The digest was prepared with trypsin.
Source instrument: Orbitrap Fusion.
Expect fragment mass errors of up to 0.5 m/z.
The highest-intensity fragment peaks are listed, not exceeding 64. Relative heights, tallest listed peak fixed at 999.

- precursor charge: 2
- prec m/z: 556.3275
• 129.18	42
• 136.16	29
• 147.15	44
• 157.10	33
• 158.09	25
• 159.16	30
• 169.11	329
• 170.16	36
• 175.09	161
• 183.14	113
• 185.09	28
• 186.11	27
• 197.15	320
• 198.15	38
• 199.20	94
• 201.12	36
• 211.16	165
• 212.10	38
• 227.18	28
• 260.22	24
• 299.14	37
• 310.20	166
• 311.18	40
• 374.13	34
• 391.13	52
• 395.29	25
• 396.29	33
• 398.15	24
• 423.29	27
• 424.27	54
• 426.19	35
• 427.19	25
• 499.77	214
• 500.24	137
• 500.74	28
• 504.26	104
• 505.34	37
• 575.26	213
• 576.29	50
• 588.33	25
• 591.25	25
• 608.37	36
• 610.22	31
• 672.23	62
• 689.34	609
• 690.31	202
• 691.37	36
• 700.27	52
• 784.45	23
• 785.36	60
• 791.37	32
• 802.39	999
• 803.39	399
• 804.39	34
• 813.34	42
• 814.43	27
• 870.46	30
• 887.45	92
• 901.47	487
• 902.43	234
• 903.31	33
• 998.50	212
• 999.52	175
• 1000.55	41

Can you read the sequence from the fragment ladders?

The precursor at m/z 556.3275 with charge 2+ has a neutral mass of 1110.640 Da.

y fragments, read from the C-terminus, starting with one water and one proton (19.018):
y1 175.09: +156.07 = R
y3 391.13: +216.04 = a gap that fits D + T, or E + S (order open)
y4 504.26: +113.13 = L/I
y5 575.26: +71.00 = A
y6 689.34: +114.08 = N
y7 802.39: +113.05 = L/I
y8 901.47: +99.08 = V
y9 998.50: +97.03 = P
From the last y ion to the intact peptide (MH+): 113.15 = L/I

The b-ion series, read from the N-terminus, with a start of 1.007 (one proton):
b2 211.16: +210.15 = a gap that fits L/I + P (order open)
b3 310.20: +99.04 = V
b4 423.29: +113.09 = L/I
b6 608.37: +185.08 = a gap that fits A + N, or G + K/Q (order open)

Result: LPVLNAL<gap 216.04>R, incomplete where a mass is shown. Leu and Ile weigh the same, so both are written L.

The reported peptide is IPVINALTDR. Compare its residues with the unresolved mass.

TD accounts for the 216.04 gap (calc. 216.075).
Whole peptide: calculated 1110.640 Da, measured 1110.640.

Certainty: almost certain, 99%
Matched peaks:
m/z 157.10: y1-H2O
m/z 175.09: y1
m/z 183.14: a2
m/z 211.16: b2
m/z 310.20: b3
m/z 374.13: y3-NH3
m/z 391.13: y3
m/z 395.29: a4
m/z 423.29: b4
m/z 499.77: y9++
m/z 504.26: y4
m/z 505.34: y4 iso1
m/z 575.26: y5
m/z 576.29: y5 iso1
m/z 591.25: b6-NH3
m/z 608.37: b6
m/z 672.23: y6-NH3
m/z 689.34: y6
m/z 690.31: y6 iso1
m/z 784.45: y7-H2O
m/z 785.36: y7-NH3
m/z 802.39: y7
m/z 803.39: y7 iso1
m/z 901.47: y8
m/z 902.43: y8 iso1
m/z 998.50: y9